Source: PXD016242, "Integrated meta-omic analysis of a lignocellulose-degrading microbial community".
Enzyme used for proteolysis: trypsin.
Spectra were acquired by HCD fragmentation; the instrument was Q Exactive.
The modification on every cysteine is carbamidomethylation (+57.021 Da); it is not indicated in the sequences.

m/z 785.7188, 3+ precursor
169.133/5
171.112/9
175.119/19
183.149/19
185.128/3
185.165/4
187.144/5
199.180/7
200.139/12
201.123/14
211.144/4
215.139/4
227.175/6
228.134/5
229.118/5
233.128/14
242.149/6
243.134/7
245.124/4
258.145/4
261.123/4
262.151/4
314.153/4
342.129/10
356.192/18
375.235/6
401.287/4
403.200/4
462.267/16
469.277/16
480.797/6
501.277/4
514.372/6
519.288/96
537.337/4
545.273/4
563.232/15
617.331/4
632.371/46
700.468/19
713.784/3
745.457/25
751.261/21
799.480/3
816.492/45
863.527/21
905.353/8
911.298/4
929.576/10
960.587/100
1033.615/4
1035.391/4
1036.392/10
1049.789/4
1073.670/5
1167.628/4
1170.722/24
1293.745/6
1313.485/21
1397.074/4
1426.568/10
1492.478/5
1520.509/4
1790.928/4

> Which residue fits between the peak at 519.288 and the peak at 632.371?
They sit 113.083 apart, and that matches leucine or isoleucine (L/I) (residue mass 113.084).

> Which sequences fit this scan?
* VTMACPDEMYDLLALLGSISR	0.99

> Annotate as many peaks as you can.
519.288 is y5, 632.371 is y6, 816.492 is y8, 745.457 is y7, 751.261 is internal PDEMYD, 1313.485 is b11, 175.119 is y1, 462.267 is y4, 563.232 is b5, 201.123 is b2, 1426.568 is b12, 342.129 is internal PDE, 929.576 is y9, 171.112 is internal LG, 199.180 is internal LL-28, 375.235 is y3, 227.175 is internal LL, 229.118 is internal DL, 501.277 is y5-18, 1035.391 is b9, 314.153 is b3-18, 262.151 is y2, 403.200 is b4, 258.145 is internal LGS, 245.124 is y2-17, 185.128 is internal LA
Likely interfering peptide: NLQLITLEDFPIPYSVLLLR [z=3] - 228.134 is b2, 356.192 is b3, 401.287 is y3, 469.277 is b4, 514.372 is y4, 700.468 is y6, 960.587 is y8, 1073.670 is y9, 1170.722 is y10